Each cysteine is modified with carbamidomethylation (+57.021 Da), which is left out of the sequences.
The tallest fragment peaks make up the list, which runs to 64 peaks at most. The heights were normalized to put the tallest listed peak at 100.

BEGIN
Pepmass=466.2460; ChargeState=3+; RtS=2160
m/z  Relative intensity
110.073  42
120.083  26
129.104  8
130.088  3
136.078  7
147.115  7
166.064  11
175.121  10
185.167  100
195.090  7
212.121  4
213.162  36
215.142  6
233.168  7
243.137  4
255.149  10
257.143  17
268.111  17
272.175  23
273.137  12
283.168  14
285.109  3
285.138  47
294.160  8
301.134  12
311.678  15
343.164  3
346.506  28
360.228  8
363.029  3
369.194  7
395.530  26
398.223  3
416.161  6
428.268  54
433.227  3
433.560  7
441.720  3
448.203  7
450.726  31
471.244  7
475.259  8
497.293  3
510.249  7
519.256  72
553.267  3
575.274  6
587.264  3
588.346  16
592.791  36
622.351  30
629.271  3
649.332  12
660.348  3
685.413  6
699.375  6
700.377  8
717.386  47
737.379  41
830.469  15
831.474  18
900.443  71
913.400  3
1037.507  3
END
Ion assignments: [(175.121, "y1 +R"), (272.175, "y2 +P"), (428.268, "y4 +GV"), (283.168, "y5 2+ +H"), (622.351, "y6 +G"), (311.678, "y6 2+"), (737.379, "y7 +N(+0.98)"), (369.194, "y7 2+"), (900.443, "y8 +Y"), (450.726, "y8 2+"), (1037.507, "y9 +H"), (519.256, "y9 2+"), (346.506, "y9 3+"), (592.791, "y10 2+ +F"), (395.530, "y10 3+"), (649.332, "y11 2+ +L"), (433.227, "y11 3+"), (213.162, "b2 +VL"), (497.293, "b4 +FH"), (255.149, "y2-NH3"), (185.167, "a2"), (195.090, "internal GH"), (257.143, "internal FH-CO"), (273.137, "internal HY-CO"), (285.138, "internal FH"), (294.160, "internal HGV"), (301.134, "internal HY"), (398.223, "internal LFH"), (416.161, "internal HYN(+0.98)"), (448.203, "internal FHY"), (110.073, "imm. H"), (120.083, "imm. F"), (136.078, "imm. Y")]
Match: VLFHYN(+0.98)GHGVPR
Match confidence: 0.99
Chemical formula: C65H93N19O16
Mass error: +8.2 ppm
Intensity explained: 76%
Bond coverage: 10 of 11
Source protein: Regulatory-associated protein of mTOR (RPTOR, Q8N122)
Position in protein: 146-157
Neutral mass: 1395.716 Da

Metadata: Organism of origin: Homo sapiens. Peptides were generated by digestion with trypsin. Tandem mass spectra were obtained by HCD.